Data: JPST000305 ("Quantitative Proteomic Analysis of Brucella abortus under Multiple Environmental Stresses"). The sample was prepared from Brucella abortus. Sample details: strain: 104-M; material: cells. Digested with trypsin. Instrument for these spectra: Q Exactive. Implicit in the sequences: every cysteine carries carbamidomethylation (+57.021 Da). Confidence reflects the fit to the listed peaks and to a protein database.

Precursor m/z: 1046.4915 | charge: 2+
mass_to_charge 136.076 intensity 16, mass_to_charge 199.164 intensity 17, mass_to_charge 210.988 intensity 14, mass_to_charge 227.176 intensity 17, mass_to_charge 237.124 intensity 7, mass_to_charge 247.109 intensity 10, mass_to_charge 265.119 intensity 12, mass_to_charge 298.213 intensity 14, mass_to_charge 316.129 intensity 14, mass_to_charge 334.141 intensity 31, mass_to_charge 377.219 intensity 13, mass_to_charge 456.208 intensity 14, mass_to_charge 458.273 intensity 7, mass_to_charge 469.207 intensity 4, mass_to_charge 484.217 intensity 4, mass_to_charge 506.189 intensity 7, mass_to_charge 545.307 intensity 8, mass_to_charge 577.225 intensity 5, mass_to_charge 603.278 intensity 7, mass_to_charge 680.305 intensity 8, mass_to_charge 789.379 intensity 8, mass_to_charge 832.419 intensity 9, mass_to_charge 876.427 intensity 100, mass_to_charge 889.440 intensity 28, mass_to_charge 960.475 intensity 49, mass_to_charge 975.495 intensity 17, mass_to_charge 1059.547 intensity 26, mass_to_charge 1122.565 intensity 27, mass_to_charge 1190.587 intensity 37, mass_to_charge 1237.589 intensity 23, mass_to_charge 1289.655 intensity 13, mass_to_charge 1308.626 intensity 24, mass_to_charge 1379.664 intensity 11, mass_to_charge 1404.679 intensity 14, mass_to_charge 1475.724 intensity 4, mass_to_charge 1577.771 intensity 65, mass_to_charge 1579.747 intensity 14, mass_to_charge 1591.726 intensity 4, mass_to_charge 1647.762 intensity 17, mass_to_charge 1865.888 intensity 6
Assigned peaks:
377.22: y(3)
680.31: y(6)
876.43: y(8)
975.50: y(9)
1122.57: y(10)
1237.59: y(11)
1308.63: y(12)
1379.66: y(13)
1577.77: y(15)
789.38: y(15)^2+
265.12: b(2)
247.11: b(2)-18
334.14: b(3)-18
237.12: a(2)
456.21: internal-PTAAD
603.28: internal-PTAADF
136.08: imm Y
Proposed sequence: YTSYPTAADFVPVGMDTTR 99%
PTMs: none
Chemical formula: C93H138N22O31S
Theoretical neutral mass: 2090.9619 Da
Precursor error: +3.1 ppm
Share of listed intensity explained: 54%
Source protein: Coproporphyrinogen-III oxidase (hemN-1, Q57E87)
Residues: 17-35
Organism: Brucella abortus
Precursor neutral mass: 2090.968 Da
Probably mixed in: LIAFGDADVMVAGGTESPVSR [z=2] - b(2) 227.18, b(3) 298.21, y(4) 458.27, y(5) 545.31, y(8) 832.42, y(9) 889.44, y(10) 960.48, y(11) 1059.55, y(12) 1190.59, y(13) 1289.66, y(14) 1404.68, y(15) 1475.72, y(17) 1647.76